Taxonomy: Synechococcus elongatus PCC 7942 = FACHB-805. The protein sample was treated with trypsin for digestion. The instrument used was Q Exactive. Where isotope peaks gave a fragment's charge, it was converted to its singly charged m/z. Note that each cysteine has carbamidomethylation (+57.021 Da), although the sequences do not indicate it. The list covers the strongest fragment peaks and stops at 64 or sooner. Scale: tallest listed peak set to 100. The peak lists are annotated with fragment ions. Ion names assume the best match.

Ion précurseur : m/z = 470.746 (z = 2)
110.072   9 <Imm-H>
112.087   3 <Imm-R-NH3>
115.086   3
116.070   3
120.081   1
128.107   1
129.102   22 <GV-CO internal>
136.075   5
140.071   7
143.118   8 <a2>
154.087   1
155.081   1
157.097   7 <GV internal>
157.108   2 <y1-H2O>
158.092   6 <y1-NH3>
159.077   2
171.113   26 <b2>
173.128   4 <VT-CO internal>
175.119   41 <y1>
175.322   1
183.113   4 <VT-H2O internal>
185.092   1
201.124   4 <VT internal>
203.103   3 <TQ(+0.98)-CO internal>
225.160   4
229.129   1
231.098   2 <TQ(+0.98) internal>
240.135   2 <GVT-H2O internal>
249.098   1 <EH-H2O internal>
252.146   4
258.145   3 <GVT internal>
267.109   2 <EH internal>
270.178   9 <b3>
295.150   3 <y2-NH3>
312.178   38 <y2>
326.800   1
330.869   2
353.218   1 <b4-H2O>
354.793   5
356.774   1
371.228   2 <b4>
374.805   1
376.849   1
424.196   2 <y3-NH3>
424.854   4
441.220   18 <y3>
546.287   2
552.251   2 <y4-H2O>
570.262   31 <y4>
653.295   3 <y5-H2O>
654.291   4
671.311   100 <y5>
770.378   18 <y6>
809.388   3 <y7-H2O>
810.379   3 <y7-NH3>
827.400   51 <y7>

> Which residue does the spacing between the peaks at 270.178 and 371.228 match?
A residue mass of 101.048, that of threonine (T), matches the observed gap of 101.050.

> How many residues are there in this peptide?
Length: 8 residues.

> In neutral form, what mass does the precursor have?
With 1.00728 as the proton mass, (m/z − 1.00728) × 2 = 939.477 Da.

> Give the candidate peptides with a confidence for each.
LGVTQ(+0.98)EHR
Conf.: 99%